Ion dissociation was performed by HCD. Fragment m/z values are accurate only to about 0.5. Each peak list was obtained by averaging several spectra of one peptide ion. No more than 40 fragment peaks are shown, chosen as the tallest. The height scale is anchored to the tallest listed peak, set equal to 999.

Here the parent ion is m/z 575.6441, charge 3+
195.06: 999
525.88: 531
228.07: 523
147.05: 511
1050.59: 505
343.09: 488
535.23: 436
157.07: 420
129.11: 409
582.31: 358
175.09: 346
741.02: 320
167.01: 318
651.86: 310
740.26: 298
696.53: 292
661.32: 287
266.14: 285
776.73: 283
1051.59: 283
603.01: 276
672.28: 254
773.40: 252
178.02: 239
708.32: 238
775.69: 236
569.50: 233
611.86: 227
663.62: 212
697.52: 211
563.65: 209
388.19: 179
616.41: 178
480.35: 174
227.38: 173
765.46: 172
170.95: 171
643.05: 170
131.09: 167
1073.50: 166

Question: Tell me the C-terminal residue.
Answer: Lysine (K).

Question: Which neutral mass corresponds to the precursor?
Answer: 1723.910 Da. Working: subtract the proton mass 1.00728 from the m/z, then multiply by 3.

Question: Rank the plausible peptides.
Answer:
1. SSASAVATPEKNPAAPVK	99%

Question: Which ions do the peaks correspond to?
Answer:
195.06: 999 ?
525.88: 531 y10++
228.07: 523 b3-H2O+ or y2-H2O+
147.05: 511 y1+
1050.59: 505 y10+
343.09: 488 y3+
535.23: 436 ?
157.07: 420 b2-H2O+
129.11: 409 y1-H2O+
582.31: 358 y6+
175.09: 346 b2+
741.02: 320 ?
167.01: 318 b4++
651.86: 310 ?
740.26: 298 b16++ or y15++
696.53: 292 ?
661.32: 287 y13++
266.14: 285 ?
776.73: 283 ?
1051.59: 283 y10+ isotope
603.01: 276 y12-H2O++
672.28: 254 ?
773.40: 252 ?
178.02: 239 ?
708.32: 238 ?
775.69: 236 ?
569.50: 233 ?
611.86: 227 y12++ or b13-H2O++
663.62: 212 ?
697.52: 211 ?
563.65: 209 ?
388.19: 179 ?
616.41: 178 ?
480.35: 174 ?
227.38: 173 ?
765.46: 172 ?
170.95: 171 ?
643.05: 170 ?
131.09: 167 ?
1073.50: 166 ?